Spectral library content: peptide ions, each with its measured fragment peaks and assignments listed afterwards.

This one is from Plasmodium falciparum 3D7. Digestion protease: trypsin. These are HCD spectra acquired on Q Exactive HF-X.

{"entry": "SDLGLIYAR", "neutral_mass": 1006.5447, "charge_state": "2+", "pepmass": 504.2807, "mz_values": [70.066, 72.082, 74.061, 84.082, 86.097, 120.081, 129.103, 136.076, 167.056, 173.129, 175.119, 203.067, 209.165, 237.124, 249.160, 265.119, 299.062, 300.063, 301.060, 344.977, 355.165, 360.030, 373.173, 409.220, 415.039, 416.038, 418.741, 435.159, 518.310, 522.306, 632.351, 635.388, 666.391, 692.410, 716.366, 733.398, 745.435, 765.460, 773.491, 797.488, 805.496, 846.487, 908.498, 943.484, 993.574], "intensity_values": [6, 15, 7, 7, 100, 15, 17, 32, 14, 36, 16, 13, 27, 47, 14, 15, 19, 23, 6, 5, 5, 5, 5, 14, 3, 10, 5, 3, 17, 23, 15, 9, 7, 37, 2, 15, 23, 8, 16, 3, 8, 1, 1, 2, 3], "annotation": ["", "", "", "", "immonium L/I", "", "", "immonium Y", "", "", "y1", "b2", "", "", "", "", "", "", "", "", "b4-H2O", "", "b4", "y3", "", "", "", "", "", "y4", "", "y5", "", "y6", "", "", "", "", "", "", "y7", "", "", "", ""]}
Conf.: high

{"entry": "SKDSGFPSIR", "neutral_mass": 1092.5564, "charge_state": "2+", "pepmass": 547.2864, "mz_values": [84.082, 86.092, 86.097, 87.056, 129.103, 131.070, 147.113, 175.120, 185.165, 198.125, 207.113, 213.161, 214.818, 216.135, 218.151, 272.125, 313.154, 315.167, 331.163, 359.159, 398.205, 416.216, 426.196, 444.208, 455.263, 472.289, 503.768, 529.237, 619.360, 622.288, 636.329, 666.360, 676.380, 701.902, 722.377, 745.409, 763.411, 860.441, 870.461, 878.439, 879.622], "intensity_values": [24, 1, 13, 1, 100, 6, 6, 9, 8, 6, 3, 4, 6, 18, 4, 3, 4, 2, 8, 2, 2, 3, 4, 6, 4, 18, 5, 5, 3, 1, 2, 1, 9, 1, 1, 2, 24, 3, 2, 47, 1], "annotation": ["immonium K-NH3", "", "immonium L/I", "", "", "", "", "y1", "", "b2-H2O", "", "", "", "b2", "", "", "b3-H2O", "", "b3", "", "", "", "", "", "y4-NH3", "y4", "y9++", "", "y5", "b6", "", "", "y6", "", "", "", "y7", "", "", "y8", ""]}
Conf.: high

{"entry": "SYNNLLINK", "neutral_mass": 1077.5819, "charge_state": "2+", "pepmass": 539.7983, "mz_values": [75.045, 83.050, 84.081, 86.097, 87.045, 87.056, 129.055, 129.103, 131.071, 136.076, 149.081, 185.165, 205.108, 213.159, 215.302, 223.107, 235.097, 261.158, 300.062, 301.059, 342.178, 371.192, 374.242, 413.158, 418.035, 455.261, 487.196, 487.326, 497.286, 530.211, 561.234, 600.408, 611.324, 615.283, 617.259, 635.273, 636.314, 701.882, 707.330, 709.310, 714.450, 781.375, 783.342, 828.491, 829.477, 855.411, 856.398, 857.383, 879.458, 911.422, 929.436, 931.424], "intensity_values": [65, 6, 23, 75, 12, 13, 36, 48, 100, 34, 69, 37, 20, 10, 14, 80, 9, 22, 6, 8, 14, 5, 13, 5, 4, 6, 7, 11, 10, 18, 10, 5, 7, 4, 4, 12, 5, 9, 5, 12, 5, 12, 20, 14, 7, 12, 6, 18, 5, 3, 9, 11], "annotation": ["", "", "immonium K-NH3", "immonium L/I", "", "immonium N", "", "y1-H2O", "", "immonium Y", "", "", "", "", "", "a2", "", "y2", "", "", "int NNL", "", "y3", "", "", "int NNLL", "", "y4", "", "", "", "y5", "", "", "", "", "", "", "", "", "y6", "", "", "y7", "", "", "", "", "", "", "", ""]}
Conf.: high

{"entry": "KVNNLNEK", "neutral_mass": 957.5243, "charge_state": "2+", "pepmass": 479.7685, "mz_values": [72.082, 84.082, 85.066, 86.097, 87.056, 101.108, 129.103, 130.087, 147.113, 183.150, 198.125, 214.796, 216.135, 228.172, 255.146, 258.146, 276.156, 320.180, 342.175, 343.212, 360.225, 373.173, 390.199, 470.770, 471.263, 503.286, 552.316, 569.341, 570.338, 585.265, 600.306, 617.328, 629.366, 636.322, 641.376, 714.372, 731.371, 742.425, 787.434, 811.449, 812.435, 813.439, 829.456, 830.448], "intensity_values": [9, 100, 2, 4, 2, 10, 97, 13, 24, 8, 6, 3, 3, 3, 3, 6, 3, 2, 3, 2, 2, 2, 6, 6, 11, 2, 2, 2, 10, 1, 2, 3, 3, 2, 8, 6, 14, 12, 3, 3, 2, 4, 20, 19], "annotation": ["immonium V", "immonium K-NH3", "", "immonium L/I", "immonium N", "a1", "y1-H2O", "y1-NH3", "y1", "", "", "", "", "b2", "", "y2-H2O", "y2", "", "", "", "", "y3-NH3", "y3", "parent-H2O++", "parent-NH3++", "y4", "b5-NH3", "b5", "", "", "y5-NH3", "y5", "", "", "", "", "y6", "", "", "", "b7", "", "", "y7"]}
Conf.: high